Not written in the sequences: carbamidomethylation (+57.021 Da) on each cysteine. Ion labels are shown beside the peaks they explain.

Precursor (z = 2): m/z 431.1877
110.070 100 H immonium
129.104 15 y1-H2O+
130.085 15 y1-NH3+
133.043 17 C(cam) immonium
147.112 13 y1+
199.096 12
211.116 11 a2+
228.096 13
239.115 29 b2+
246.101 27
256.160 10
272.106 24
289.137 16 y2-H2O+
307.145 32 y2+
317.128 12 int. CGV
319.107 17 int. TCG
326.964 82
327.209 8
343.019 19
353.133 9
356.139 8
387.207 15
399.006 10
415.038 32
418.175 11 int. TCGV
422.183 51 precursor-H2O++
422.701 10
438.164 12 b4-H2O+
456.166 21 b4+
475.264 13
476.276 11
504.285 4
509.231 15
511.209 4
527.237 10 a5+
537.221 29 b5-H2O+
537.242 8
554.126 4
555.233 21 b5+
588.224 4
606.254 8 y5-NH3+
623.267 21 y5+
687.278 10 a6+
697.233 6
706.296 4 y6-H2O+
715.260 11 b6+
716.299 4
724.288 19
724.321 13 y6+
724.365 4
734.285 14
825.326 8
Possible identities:
* HTCGVCK (prob. 0.99)
Explained intensity: 56%

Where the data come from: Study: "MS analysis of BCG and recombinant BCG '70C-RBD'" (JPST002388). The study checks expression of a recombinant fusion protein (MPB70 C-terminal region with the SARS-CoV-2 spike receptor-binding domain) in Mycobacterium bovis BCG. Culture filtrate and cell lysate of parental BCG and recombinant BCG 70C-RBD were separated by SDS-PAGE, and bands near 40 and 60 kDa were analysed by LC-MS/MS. Enzyme: trypsin. Run on TripleTOF 5600.